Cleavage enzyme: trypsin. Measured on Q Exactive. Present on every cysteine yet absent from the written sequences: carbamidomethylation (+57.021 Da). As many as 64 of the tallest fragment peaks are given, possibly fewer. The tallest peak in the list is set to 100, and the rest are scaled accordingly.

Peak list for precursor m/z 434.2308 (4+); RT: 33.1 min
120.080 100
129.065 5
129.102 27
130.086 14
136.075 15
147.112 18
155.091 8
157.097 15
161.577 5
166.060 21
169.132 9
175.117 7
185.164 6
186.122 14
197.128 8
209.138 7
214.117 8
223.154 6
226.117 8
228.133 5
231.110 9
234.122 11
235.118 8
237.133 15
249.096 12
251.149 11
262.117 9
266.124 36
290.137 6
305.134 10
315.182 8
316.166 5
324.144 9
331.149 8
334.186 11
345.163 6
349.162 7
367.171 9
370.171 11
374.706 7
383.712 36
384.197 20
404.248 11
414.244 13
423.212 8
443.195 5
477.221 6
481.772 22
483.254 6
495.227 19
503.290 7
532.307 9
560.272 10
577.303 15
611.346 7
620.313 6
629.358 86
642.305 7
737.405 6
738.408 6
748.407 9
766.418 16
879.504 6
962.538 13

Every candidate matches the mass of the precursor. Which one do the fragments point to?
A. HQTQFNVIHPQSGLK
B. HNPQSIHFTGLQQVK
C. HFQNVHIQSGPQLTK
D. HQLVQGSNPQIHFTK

A

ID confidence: 0.99
Interpreted peaks:
120.08	imm F
629.36	y6
266.12	b2
383.71	y7^2
129.10	y1-H2O
495.23	b4
147.11	y1
766.42	y7
130.09	y1-NH3
186.12	internal NV-CO
249.10	b2-NH3
404.25	y4
370.17	internal PQSG
251.15	internal IH
234.12	internal FN-CO
748.41	y7-H2O
367.17	b3
262.12	internal FN
532.31	y5
226.12	internal PQ
214.12	internal NV
235.12	internal HP
315.18	y6^2
374.71	y7-H2O^2
349.16	b3-H2O
611.35	y6-H2O
483.25	internal PQSGL
223.15	internal IH-CO
477.22	b4-H2O
879.50	y8